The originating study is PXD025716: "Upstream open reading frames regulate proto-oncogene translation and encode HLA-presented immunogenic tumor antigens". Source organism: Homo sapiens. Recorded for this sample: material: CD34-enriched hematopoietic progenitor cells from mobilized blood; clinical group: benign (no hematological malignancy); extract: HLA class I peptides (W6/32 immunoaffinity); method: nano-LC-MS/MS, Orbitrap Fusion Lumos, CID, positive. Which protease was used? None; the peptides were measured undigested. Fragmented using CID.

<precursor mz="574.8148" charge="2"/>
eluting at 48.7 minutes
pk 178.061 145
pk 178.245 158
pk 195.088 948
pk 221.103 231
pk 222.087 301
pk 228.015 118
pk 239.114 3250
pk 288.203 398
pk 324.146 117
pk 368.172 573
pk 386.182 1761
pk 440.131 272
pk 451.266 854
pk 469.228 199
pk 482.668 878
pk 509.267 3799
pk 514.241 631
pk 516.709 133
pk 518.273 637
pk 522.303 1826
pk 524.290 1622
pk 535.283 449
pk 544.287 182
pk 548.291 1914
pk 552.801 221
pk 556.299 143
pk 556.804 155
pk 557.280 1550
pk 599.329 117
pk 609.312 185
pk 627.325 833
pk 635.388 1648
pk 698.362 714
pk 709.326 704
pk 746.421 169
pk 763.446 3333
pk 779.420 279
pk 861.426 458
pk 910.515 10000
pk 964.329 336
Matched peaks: [(288.203, "y(2)"), (451.266, "y(3)"), (522.303, "y(4)"), (635.388, "y(5)"), (763.446, "y(6)"), (910.515, "y(7)"), (524.290, "y(8)++"), (239.114, "b(2)"), (386.182, "b(3)"), (514.241, "b(4)"), (627.325, "b(5)"), (698.362, "b(6)"), (861.426, "b(7)"), (509.267, "b(8)++"), (746.421, "y(6)-NH3"), (221.103, "b(2)-H2O"), (368.172, "b(3)-H2O"), (609.312, "b(5)-H2O"), (599.329, "a(5)")]
Putative IDs:
#1 THFQLAYRL (confidence 99%)
Modifications: none
Calculated mass: 1147.6138 Da
Share of listed intensity explained: 77%
Bond coverage: 8 of 8
From protein: Caspase-2 (CASP2, P42575)
Taxon: Homo sapiens
Order taken from the database: none